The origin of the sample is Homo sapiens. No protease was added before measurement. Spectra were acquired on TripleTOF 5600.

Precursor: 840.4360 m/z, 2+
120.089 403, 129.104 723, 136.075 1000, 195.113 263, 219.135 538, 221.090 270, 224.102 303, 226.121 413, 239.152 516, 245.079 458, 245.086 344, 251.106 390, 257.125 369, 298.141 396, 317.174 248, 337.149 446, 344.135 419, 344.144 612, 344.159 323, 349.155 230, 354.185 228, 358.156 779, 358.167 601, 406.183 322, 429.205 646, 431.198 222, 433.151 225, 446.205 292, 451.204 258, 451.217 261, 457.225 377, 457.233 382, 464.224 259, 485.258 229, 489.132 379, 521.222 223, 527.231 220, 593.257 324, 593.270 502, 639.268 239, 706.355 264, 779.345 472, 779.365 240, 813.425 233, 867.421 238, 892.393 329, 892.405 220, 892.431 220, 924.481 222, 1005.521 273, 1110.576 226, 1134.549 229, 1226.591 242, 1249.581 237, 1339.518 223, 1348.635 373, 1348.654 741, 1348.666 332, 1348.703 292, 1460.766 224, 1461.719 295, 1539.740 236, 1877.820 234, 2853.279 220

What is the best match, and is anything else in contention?
1. VDELLWGYKDEILS	0.99

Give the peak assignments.
219.135: y2+ | 867.421: y7+ | 924.481: y8+ | 1110.576: y9+ | 344.144: b3+ | 457.233: b4+ | 813.425: b7+ | 1348.635: b11+ | 1461.719: b12+ | 779.365: b13-NH3++ | 136.075: imm(Y)

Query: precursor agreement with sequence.
Error in ppm: +7.2 (calculated m/z 840.4300).